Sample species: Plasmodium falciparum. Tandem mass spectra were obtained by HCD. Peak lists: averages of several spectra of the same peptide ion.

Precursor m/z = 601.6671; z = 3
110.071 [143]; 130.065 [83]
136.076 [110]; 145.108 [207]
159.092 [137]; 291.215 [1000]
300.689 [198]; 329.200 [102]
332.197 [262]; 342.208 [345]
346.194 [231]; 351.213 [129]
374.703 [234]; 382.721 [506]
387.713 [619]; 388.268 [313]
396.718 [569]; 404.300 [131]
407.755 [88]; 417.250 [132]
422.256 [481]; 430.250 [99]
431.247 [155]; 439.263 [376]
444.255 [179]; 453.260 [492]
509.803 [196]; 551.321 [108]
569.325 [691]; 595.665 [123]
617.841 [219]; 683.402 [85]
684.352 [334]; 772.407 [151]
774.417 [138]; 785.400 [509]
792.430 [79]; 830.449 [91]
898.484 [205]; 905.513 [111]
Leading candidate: (itraq4)-K(itraq4)NC(cam)TLLTDFMK(itraq4) (prob. 99%)
Modifications: an iTRAQ 4-plex tag on the N-terminus, an iTRAQ 4-plex tag on K1, carbamidomethylation on C3 and an iTRAQ 4-plex tag on K11 | Elemental formula: C71[13C]9H135N18[15N]3O21S2 | Calculated monoisotopic mass: 1801.9796 Da | Matched intensity: 63% | Bond coverage: 8 of 10
Ions assigned:
| m/z | ion |
|---|---|
| 291.22 | y1+ |
| 422.26 | y2+ |
| 569.33 | y3+ |
| 684.35 | y4+ |
| 785.40 | y5+ |
| 898.48 | y6+ |
| 346.19 | b3++ |
| 792.43 | b4+ |
| 396.72 | b4++ |
| 905.51 | b5+ |
| 453.26 | b5++ |
| 509.80 | b6++ |
| 617.84 | b8++ |
| 774.42 | b4-H2O+ |
| 387.71 | b4-H2O++ |
| 444.26 | b5-H2O++ |
| 551.32 | b7-H2O++ |
| 595.67 | precursor-H2O+++ |
| 145.11 | cleaved tag |